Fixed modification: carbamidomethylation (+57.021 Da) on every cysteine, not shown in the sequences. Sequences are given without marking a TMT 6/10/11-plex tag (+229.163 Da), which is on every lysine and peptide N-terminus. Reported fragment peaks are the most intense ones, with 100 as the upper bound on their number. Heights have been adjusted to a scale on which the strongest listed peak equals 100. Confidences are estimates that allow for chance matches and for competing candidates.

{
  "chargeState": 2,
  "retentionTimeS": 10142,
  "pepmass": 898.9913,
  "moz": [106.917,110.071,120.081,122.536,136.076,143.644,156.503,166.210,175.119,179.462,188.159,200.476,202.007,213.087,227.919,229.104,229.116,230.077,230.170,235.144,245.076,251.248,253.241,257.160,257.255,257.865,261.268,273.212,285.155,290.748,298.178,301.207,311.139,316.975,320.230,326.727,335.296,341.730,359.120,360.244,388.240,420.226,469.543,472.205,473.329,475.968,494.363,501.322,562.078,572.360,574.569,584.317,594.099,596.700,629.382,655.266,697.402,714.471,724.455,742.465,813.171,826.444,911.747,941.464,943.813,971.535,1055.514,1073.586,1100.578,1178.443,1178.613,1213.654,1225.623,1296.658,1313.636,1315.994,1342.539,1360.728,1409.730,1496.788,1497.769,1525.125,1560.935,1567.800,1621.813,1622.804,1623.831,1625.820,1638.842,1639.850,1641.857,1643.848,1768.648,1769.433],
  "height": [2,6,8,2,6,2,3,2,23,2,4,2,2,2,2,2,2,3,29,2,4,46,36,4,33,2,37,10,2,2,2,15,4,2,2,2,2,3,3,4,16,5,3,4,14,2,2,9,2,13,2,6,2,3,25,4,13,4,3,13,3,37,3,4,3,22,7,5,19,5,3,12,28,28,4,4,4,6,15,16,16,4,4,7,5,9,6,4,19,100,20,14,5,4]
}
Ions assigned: y1 (175.12), y4 (584.32), y5 (697.40), y6 (826.44), y7 (941.46), y8 (1055.51), y10 (1225.62), y11 (1296.66), y12 (1409.73), b1 (301.21), b2 (388.24), b3 (501.32), b4 (572.36), b5 (629.38), b6 (742.47), b8 (971.54), b9 (1100.58), b10 (1213.65), b11 (1360.73), y2-NH3 (257.16), y3-NH3 (420.23), b6-H2O (724.46), a1 (273.21), a2 (360.24), a3 (473.33), a6 (714.47), int. ND (230.08), int. DE (245.08), int. GIN (285.16), int. FY (311.14), int. NDE (359.12), int. INDE (472.21), Imm-F (120.08), Imm-Y (136.08), cleaved tag (230.17)
Peptide call: ASLAGINDEIFYVR
Chance of being right: 0.99
Modifications: only the fixed ones
Share of listed intensity explained: 46%
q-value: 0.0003
Source protein: Protocadherin Fat 4 (MGAL_10B068602, A0A8B6FW24)
Neutral mass: 1795.968 Da
Residues whose order the peaks leave open: Y12-V13

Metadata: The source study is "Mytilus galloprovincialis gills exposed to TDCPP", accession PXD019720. The material is from Mytilus galloprovincialis. Experimental condition: run type: fraction series; material: gills; mixed conditions: control, solvent control (acetone) and TDCPP 10 µg/L at 7 and 28 days; extract: high pH reversed-phase peptide fraction; fraction: fraction 5. The digestion used trypsin. The instrument used was LTQ Orbitrap Elite.